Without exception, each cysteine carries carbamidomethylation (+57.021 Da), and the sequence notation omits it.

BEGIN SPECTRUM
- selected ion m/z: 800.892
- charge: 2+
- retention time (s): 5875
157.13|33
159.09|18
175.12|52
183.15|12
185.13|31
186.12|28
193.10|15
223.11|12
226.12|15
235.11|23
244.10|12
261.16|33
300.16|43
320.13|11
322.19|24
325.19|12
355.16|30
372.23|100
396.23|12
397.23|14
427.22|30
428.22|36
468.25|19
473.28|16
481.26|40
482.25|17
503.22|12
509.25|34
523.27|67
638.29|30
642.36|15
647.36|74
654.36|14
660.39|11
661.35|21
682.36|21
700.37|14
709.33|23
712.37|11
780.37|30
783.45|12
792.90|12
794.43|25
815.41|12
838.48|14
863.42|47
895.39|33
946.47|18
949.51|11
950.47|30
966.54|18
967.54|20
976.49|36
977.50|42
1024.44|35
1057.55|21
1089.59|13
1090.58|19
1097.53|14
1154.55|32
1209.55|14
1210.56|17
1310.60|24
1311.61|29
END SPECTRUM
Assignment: IADFGFSNEFTPGAK - confident
PTMs: none
Monoisotopic mass: 1599.7569 Da
Share of listed intensity explained: 23%
Cleavages seen: 8 of 14
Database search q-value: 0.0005
Order not shown by the fragments: I1-A2, N8-F10, P12-K15
Fragment ions:
157.13  a(2)
185.13  b(2)
226.12  PGA internal
300.16  b(3)
320.13  DFG internal
372.23  y(4)
473.28  y(5)
863.42  y(8)
950.47  y(9)
1097.53  y(10)
1154.55  y(11)

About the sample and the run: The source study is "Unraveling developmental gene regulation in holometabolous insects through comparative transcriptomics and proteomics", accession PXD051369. The sample analysed here came from Bombyx mori. Sample conditions: material: whole animal; time: egg, freshly laid (white); stage: egg. Proteolysis: trypsin. Tandem mass spectra were obtained on Orbitrap Exploris 480 by means of HCD fragmentation.